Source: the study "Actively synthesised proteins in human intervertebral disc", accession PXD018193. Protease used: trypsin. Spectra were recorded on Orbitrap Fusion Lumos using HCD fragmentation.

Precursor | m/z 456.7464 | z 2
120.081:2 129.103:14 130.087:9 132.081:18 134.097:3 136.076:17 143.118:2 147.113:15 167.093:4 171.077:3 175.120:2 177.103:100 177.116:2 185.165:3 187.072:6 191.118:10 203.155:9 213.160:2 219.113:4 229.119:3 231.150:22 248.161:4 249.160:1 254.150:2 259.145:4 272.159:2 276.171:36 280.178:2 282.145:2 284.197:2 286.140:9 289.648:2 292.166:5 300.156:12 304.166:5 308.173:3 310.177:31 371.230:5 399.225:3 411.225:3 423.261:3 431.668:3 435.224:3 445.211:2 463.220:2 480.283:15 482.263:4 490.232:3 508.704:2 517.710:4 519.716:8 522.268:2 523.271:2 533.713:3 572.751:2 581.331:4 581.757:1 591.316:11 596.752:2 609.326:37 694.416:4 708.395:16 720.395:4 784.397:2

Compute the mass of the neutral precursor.
Taking the proton mass 1.00728 off the m/z and then multiplying by 2 gives 911.478 Da.

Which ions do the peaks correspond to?
147.113 (y1 +K) | 310.177 (y2 +Y) | 423.261 (y3 +L) | 480.283 (y4 +G) | 609.326 (y5 +E) | 708.395 (y6 +V) | 304.166 (b2 +[+57.0215]-FV) | 490.232 (b4 +EG) | 129.103 (y1-H2O) | 130.087 (y1-NH3) | 292.166 (y2-H2O) | 591.316 (y5-H2O) | 177.103 (a1) | 276.171 (a2) | 187.072 (EG internal) | 229.119 (VE internal) | 282.145 (EGL-H2O internal) | 286.140 (VEG internal) | 300.156 (EGL internal) | 399.225 (VEGL internal) | 463.220 (EGLY internal) | 120.081 (imm(F)) | 136.076 (imm(Y))

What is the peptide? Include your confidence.
[+57.0215]-FVEGLYK (highly likely)

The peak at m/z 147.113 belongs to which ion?
The identity of the m/z 147.113 peak is y1: the last residue (K), charge 1+.